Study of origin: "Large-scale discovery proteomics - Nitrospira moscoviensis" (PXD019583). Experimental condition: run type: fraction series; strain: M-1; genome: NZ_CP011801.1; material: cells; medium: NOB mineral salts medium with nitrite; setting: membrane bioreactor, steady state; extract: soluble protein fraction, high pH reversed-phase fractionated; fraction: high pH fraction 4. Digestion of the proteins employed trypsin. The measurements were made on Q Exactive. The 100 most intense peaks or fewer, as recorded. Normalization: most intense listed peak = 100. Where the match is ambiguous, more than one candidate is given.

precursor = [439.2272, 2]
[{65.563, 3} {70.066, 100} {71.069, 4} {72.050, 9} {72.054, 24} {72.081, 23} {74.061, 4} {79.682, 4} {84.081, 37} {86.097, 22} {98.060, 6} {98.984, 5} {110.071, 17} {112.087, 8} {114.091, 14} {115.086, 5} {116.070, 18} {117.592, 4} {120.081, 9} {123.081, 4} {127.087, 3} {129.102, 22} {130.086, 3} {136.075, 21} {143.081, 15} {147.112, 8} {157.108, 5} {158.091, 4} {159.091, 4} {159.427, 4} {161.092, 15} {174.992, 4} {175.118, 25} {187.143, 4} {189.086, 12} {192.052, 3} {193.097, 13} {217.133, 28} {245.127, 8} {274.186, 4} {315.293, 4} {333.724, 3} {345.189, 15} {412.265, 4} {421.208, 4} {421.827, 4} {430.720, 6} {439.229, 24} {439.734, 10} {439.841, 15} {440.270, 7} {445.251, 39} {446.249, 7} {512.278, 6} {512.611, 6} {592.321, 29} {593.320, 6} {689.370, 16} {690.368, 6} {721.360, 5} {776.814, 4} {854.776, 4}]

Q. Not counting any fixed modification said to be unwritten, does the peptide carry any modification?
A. No, nothing to report.

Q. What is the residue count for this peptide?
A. The peptide is 8 residues long.

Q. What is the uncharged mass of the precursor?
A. The neutral mass is 876.440 Da, from (m/z − 1.00728) × 2.

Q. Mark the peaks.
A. 175.118 y1 +R, 445.251 y4 +AAQ, 592.321 y5 +F, 689.370 y6 +P, 345.189 y6^2+, 189.086 b2 +ST, 157.108 y1-H2O, 158.091 y1-NH3, 161.092 a2, 439.229 precursor^2+, 115.086 int AA-CO, 143.081 int AA, 217.133 int PF-CO, 245.127 int PF, 70.066 Imm-P, 74.061 Imm-T, 112.087 Imm-R-NH3, 120.081 Imm-F, 71.069 Imm-P M+1, 439.734 precursor^2+ M+1, 593.320 y5 M+1, 690.368 y6 M+1

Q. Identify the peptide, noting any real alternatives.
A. STPFAAQR [probable, 95%]

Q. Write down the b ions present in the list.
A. b2.

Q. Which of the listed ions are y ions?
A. y1, y4, y5 and y6.